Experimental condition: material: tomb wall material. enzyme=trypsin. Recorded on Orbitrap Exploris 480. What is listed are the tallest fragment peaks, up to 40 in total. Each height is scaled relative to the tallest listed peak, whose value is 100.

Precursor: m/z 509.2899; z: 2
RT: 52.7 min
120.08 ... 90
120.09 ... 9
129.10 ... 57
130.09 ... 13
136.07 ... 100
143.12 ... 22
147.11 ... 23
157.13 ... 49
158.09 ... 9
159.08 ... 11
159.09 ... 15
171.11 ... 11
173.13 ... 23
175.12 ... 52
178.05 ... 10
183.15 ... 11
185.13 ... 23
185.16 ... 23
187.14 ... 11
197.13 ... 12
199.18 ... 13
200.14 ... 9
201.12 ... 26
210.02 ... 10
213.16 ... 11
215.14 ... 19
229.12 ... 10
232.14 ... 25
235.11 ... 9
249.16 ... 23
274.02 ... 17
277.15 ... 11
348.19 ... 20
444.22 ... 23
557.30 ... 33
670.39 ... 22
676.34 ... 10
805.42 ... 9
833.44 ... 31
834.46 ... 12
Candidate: ALYILPDGR [near certain]
Formula: C47H76N12O13; Precursor mass error: -0.2 ppm; Bond coverage: 6 of 8; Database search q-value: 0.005; Observed mass: 1016.565 Da; Residues the ladder does not order: A1-L2, P6-D7
Ions assigned: 136.07 (Imm-Y), 157.13 (a2), 158.09 (y1-NH3), 175.12 (y1), 185.13 (b2), 232.14 (y2), 249.16 (internal LY-CO), 277.15 (internal LY), 348.19 (b3), 444.22 (y4), 557.30 (y5), 670.39 (y6), 833.44 (y7)